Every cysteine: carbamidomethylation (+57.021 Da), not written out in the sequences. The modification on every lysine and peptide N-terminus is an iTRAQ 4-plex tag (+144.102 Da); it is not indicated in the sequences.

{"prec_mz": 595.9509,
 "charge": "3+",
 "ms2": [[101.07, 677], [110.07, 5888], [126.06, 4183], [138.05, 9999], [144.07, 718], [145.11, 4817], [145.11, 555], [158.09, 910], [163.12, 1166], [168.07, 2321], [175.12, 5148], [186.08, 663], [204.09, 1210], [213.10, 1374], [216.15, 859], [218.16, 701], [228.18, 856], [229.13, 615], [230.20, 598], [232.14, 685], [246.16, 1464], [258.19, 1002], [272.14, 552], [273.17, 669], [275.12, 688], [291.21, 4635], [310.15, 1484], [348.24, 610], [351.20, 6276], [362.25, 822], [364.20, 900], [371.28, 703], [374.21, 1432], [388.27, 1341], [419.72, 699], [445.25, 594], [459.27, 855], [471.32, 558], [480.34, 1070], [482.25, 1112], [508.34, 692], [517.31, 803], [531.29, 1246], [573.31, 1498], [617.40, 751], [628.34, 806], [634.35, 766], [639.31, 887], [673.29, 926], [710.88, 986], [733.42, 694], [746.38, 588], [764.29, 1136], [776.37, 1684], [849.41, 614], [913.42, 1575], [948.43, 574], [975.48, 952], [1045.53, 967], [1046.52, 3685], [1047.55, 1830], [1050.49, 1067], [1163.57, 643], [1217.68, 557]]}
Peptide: QSVNHQMAQEDAQR 90%
Calculated mass: 1784.8346 Da; Explained intensity: 24%; Cleavages seen: 6 of 13; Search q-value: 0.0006; Species: Mus musculus; Order taken from the database: S2-V3, H5-Q6, M7-D11, A12-Q13
Fragment matches: 110.07 (imm H) | 175.12 (y1) | 145.11 (whole tag) | 573.31 (b4) | 374.21 (y3) | 158.09 (y1-NH3) | 459.27 (b3) | 419.72 (b6²⁺) | 101.07 (imm Q) | 273.17 (b1) | 948.43 (y8)

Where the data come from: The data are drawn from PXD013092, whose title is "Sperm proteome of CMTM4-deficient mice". organism=Mus musculus. Experimental condition: material: sperm; itraq mix: Cmtm4 knockout and wild type. Cleavage enzyme: trypsin. Instrument | Q Exactive.